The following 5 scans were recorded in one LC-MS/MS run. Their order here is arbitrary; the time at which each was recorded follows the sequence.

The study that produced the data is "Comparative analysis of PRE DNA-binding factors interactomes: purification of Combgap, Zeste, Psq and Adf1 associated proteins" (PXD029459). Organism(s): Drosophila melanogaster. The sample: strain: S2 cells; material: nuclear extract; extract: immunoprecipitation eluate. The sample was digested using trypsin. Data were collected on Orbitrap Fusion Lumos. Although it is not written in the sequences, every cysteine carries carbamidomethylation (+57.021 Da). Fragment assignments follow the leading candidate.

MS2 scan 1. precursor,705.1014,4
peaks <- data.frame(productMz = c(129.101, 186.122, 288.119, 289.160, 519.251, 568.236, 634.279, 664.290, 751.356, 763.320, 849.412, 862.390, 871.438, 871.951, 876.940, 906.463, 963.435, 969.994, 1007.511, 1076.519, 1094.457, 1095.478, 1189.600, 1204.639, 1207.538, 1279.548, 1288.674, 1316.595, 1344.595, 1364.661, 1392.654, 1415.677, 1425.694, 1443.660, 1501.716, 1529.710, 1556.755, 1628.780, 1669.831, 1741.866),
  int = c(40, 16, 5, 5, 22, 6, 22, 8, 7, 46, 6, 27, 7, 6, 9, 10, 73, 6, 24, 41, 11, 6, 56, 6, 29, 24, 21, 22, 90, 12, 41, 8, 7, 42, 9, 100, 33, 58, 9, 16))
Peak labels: 289.160 (y2+), 519.251 (y4+), 634.279 (y5+), 763.320 (y6+), 862.390 (y7+), 963.435 (y8+), 1076.519 (y9+), 1189.600 (y10+), 1288.674 (y11+), 186.122 (b2+), 1392.654 (b12+), 1529.710 (b13+), 1628.780 (b14+), 1741.866 (b15+), 871.438 (b15++), 969.994 (b17-NH3++), 1364.661 (a12+), 1501.716 (a13+)
Potential peptides:
#1 GKPNWEHLSDDLHVLITVEDTENR (almost certain)
tR = 61.6 min

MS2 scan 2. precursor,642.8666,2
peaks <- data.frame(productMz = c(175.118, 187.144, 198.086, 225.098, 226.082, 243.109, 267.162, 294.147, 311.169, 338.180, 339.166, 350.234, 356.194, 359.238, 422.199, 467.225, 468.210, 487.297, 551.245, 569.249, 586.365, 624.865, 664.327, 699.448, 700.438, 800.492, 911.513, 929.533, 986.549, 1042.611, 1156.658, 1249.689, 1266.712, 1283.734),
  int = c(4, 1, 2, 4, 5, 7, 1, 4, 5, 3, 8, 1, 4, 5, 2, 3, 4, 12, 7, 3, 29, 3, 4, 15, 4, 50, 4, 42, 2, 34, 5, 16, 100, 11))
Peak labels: 175.118 (y1+), 359.238 (y3+), 487.297 (y4+), 586.365 (y5+), 699.448 (y6+), 350.234 (y6++), 800.492 (y7+), 929.533 (y8+), 1042.611 (y9+), 1156.658 (y10+), 243.109 (b2+), 356.194 (b3+), 911.513 (y8-H2O+), 225.098 (b2-H2O+), 226.082 (b2-NH3+), 338.180 (b3-H2O+), 339.166 (b3-NH3+), 467.225 (b4-H2O+), 468.210 (b4-NH3+), 569.249 (b5-NH3+)
Potential peptides:
#1 QNLETIVQAIR (almost certain)
tR = 57.4 min

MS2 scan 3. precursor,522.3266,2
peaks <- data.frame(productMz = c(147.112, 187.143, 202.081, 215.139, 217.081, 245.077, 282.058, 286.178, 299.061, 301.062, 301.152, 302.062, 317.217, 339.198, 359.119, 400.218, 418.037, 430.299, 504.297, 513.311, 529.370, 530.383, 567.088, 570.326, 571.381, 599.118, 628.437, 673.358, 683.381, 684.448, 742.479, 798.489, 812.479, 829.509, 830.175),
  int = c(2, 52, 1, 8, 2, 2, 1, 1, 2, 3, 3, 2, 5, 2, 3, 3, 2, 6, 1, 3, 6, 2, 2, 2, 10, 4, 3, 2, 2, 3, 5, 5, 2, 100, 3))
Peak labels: 147.112 (y1+), 317.217 (y3+), 430.299 (y4+), 529.370 (y5+), 628.437 (y6+), 742.479 (y7+), 829.509 (y8+), 215.139 (b2+), 812.479 (y8-NH3+), 187.143 (a2+), 202.081 (internal SN), 400.218 (internal SNVV)
Potential peptides:
#1 TISNVVIGLK (almost certain)
tR = 44.4 min

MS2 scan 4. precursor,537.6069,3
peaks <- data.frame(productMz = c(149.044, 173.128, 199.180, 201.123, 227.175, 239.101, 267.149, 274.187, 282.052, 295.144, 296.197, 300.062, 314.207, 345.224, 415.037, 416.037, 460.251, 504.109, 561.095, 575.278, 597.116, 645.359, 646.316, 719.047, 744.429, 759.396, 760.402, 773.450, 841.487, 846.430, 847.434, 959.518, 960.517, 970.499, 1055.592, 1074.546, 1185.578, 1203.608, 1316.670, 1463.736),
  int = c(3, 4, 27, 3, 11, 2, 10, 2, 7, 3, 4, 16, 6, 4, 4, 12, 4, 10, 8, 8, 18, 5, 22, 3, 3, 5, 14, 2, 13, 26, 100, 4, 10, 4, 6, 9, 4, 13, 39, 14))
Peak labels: 274.187 (y2+), 645.359 (y5+), 773.450 (y6+), 959.518 (y8+), 1074.546 (y9+), 1316.670 (y11+), 1463.736 (y12+), 295.144 (b2+), 1185.578 (y10-H2O+), 267.149 (a2+)
Potential peptides:
#1 FFLEDDAKLEEVR (almost certain)
tR = 50.8 min

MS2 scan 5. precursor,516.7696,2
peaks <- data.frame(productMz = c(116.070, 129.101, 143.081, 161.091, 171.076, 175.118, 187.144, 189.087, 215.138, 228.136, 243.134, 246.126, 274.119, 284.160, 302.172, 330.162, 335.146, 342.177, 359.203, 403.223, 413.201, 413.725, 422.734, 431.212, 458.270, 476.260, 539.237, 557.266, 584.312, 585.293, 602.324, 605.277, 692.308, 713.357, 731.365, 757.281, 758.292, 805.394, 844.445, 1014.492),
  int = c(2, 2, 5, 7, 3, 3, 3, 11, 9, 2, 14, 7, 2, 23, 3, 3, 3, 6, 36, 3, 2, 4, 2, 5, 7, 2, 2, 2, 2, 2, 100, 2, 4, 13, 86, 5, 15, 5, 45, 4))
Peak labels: 175.118 (y1+), 602.324 (y5+), 731.365 (y6+), 215.138 (b2+), 302.172 (b3+), 431.212 (b4+), 584.312 (y5-H2O+), 585.293 (y5-NH3+), 713.357 (y6-H2O+), 284.160 (b3-H2O+), 413.201 (b4-H2O+), 187.144 (a2+), 161.091 (internal TS-CO), 171.076 (internal TS-H2O), 189.087 (internal TS)
Potential peptides:
#1 LTSEQIDAR (highly likely)
tR = 20.4 min